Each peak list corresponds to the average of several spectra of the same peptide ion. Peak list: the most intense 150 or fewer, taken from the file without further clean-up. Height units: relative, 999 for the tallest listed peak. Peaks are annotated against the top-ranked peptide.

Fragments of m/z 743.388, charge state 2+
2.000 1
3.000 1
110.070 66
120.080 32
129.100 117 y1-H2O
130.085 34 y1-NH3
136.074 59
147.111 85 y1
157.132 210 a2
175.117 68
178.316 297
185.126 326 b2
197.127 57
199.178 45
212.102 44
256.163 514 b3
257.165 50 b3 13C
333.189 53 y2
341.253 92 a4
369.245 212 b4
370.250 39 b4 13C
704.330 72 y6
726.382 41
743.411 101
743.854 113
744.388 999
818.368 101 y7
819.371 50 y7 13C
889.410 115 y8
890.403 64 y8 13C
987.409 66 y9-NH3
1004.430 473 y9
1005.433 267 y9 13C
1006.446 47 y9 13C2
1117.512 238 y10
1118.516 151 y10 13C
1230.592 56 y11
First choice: ALALLN[Deamidated]ANGENAWK (0.95)
Modified residues: deamidation on N6 | Elemental formula: C66H104N18O21 | Explained intensity: 64% | Cleavages seen: 9 of 13 | Taxon: Escherichia coli

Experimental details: The sample was sourced from Escherichia coli. Spectra were acquired by HCD fragmentation.